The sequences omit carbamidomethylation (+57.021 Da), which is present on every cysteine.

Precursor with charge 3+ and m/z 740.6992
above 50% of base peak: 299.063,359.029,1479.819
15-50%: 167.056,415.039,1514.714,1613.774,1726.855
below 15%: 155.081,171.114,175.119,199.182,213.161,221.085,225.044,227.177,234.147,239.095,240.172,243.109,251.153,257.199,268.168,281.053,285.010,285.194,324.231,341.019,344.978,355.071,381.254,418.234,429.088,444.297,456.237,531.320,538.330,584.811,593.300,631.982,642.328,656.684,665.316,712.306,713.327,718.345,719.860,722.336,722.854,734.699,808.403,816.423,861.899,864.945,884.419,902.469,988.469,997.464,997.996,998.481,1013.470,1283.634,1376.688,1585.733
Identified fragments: y1 +R 175.12, y4 +SHG 456.24, y5 +H 593.30, y7 +QY 884.42, y8 +E 1013.47, y13 1585.73, y14++ +H 861.90, y17++ +TGI 997.46, y17+++ 665.32, b2 +LL 227.18, y17-H2O++ 988.47, a2 199.18, precursor-H2O+++ 734.70
Potential peptides:
1. LLTGIHNEDTIEQYHSHGR	0.90
Monoisotopic mass: 2219.0719 Da
Matched intensity: 9%
Cleavages seen: 8 of 18

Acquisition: Derived from Enterobacter cloacae. Protease used: trypsin. Analysis was carried out on Q Exactive Plus. The software merged each recognised isotope cluster into one peak at charge 1.